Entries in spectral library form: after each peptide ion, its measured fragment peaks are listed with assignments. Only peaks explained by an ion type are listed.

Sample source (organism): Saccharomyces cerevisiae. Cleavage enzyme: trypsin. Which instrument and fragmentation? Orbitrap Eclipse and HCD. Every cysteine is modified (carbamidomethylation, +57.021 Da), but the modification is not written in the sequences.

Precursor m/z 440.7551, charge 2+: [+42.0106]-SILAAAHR
102.055 1 a1
110.071 11 imm. H
157.134 16 internal LA-CO
158.093 3 y1-NH3
175.119 24 y1
185.129 5 internal LA
199.181 6 internal IL-CO
209.104 1 internal AH
215.140 3 a2
225.124 44 b2-H2O
227.176 3 internal IL
227.631 3 y4++
243.135 15 b2
263.149 5 y5++
280.141 1 internal AAH
295.152 4 y2-NH3
312.178 5 y2
319.691 5 y6++
328.224 2 a3
351.178 2 internal AAAH
356.219 15 b3
366.188 3 y3-NH3
383.216 14 y3
427.256 4 b4
437.226 3 y4-NH3
454.253 44 y4
498.294 1 b5
508.263 6 y5-NH3
525.289 100 y5
621.344 5 y6-NH3
638.374 54 y6
751.458 3 y7
Reliability: 0.90

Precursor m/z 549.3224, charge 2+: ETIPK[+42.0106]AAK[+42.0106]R
126.092 22 imm. K(ac)-NH3
143.118 2 imm. K(ac)
175.119 14 y1
203.103 3 a2
213.088 17 b2-H2O
231.098 11 b2
326.172 7 b3-H2O
339.204 2 internal PK[+42.0106]A
345.225 6 y2
377.733 82 y6++
416.263 4 y3
434.275 6 y7++
487.300 17 y4
580.346 2 internal PK[+42.0106]AAK[+42.0106]
657.407 8 y5
737.433 3 y6-NH3
754.459 100 y6
867.542 4 y7
Reliability: 0.90

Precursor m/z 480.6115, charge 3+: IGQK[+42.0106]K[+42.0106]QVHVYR
126.092 100 imm. K(ac)-NH3
136.076 8 imm. Y
143.118 15 a2
158.093 13 y1-NH3
171.113 8 b2
175.120 70 y1
282.146 7 b3-NH3
287.660 7 y4++
299.173 16 b3
321.157 7 y2-NH3
338.183 39 y2
356.194 19 internal GQK[+42.0106]
392.712 6 y6-NH3++
437.252 32 y3
452.253 7 b4-NH3
469.278 12 b4
486.275 26 y7++
526.298 6 internal GQK[+42.0106]K[+42.0106]
571.329 38 y8++
626.849 19 y9-NH3++
655.357 6 y10-NH3++
663.869 41 y10++
673.379 36 y5
801.437 48 y6
971.543 37 y7
1141.647 18 y8
Reliability: 0.90

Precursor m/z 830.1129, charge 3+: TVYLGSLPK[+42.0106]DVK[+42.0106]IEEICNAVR
173.129 45 a2
175.119 16 y1
201.124 29 b2
215.140 4 internal IE-CO
240.135 5 internal LGS-H2O
240.172 4 internal PK[+42.0106]-CO
243.135 5 internal IE
249.160 8 internal YL-CO
256.203 9 internal K[+42.0106]I-CO
258.146 3 internal LGS
259.093 4 internal EE
268.166 14 internal PK[+42.0106]
270.182 5 internal VK[+42.0106]
274.189 9 y2
277.155 7 internal YL
284.198 5 internal K[+42.0106]I
286.141 3 internal K[+42.0106]D
334.177 5 internal YLG
345.225 7 y3
364.188 33 b3
371.230 3 internal LGSL
372.178 4 internal IEE
383.194 40 internal PK[+42.0106]D
385.209 6 internal K[+42.0106]DV
421.209 4 internal YLGS
442.242 3 y4-NH3
449.278 3 a4
459.268 16 y4
477.271 6 b4
482.262 25 internal PK[+42.0106]DV
496.279 4 internal LPK[+42.0106]D
506.298 7 a5
516.283 7 b5-H2O
534.293 4 b5
602.272 3 y5-NH3
603.315 7 b6-H2O
619.299 44 y5
621.323 4 b6
637.333 3 y10++
652.368 26 internal PK[+42.0106]DVK[+42.0106]
716.399 18 b7-H2O
732.384 32 y6
734.404 6 b7
765.452 13 internal PK[+42.0106]DVK[+42.0106]I
843.414 4 y7-H2O
861.426 48 y7
868.955 6 y14-H2O++
877.960 48 y14++
934.500 3 y15++
972.457 9 y8-H2O
990.468 100 y8
1103.552 79 y9
1116.594 3 b10
1197.656 4 b11-H2O
1215.669 6 b11
1273.660 46 y10
1372.726 12 y11
1487.759 19 y12
1657.861 4 y13
1754.913 16 y14
Reliability: 0.90